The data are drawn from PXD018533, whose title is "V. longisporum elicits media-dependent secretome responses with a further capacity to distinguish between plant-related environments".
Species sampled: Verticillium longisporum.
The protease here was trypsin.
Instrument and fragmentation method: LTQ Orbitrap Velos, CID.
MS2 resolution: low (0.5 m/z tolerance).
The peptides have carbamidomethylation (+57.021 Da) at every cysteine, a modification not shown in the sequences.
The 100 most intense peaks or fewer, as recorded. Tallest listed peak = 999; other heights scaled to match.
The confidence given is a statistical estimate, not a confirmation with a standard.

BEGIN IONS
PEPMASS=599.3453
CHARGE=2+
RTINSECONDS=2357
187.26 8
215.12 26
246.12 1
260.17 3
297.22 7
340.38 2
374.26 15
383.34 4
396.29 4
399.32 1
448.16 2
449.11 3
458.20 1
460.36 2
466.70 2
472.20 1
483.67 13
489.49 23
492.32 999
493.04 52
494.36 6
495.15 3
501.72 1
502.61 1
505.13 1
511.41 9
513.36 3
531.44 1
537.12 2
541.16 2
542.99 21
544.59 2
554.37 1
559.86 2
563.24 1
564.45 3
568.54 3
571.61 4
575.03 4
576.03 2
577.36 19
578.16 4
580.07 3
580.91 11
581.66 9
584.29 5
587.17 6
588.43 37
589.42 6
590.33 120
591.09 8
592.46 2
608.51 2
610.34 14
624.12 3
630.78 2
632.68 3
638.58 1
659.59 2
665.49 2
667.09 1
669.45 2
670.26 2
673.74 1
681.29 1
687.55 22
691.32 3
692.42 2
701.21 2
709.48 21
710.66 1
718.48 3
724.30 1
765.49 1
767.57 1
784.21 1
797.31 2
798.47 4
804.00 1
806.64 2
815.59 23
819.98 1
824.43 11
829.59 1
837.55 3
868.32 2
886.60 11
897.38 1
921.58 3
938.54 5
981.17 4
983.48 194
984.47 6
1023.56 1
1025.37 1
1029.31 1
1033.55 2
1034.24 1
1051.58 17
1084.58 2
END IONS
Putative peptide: ITPAQVVDNIK - 0.99
Formula: C53H92N14O17 | Precursor error: -0.4 ppm | Matched intensity: 80% | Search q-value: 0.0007 | Taxon: Verticillium longisporum | Precursor neutral mass: 1196.676 Da | Stretches of unproven order: P3-A4, D8-K11
What each peak is:
ion	m/z
b2	215.12
y4	489.49
y9²⁺	492.32
y10²⁺	542.99
y5	588.43
y5 iso1	589.42
parent-H2O²⁺	590.33
y6	687.55
b7	709.48
b7 iso1	710.66
y7	815.59
y9	983.48
y9 iso1	984.47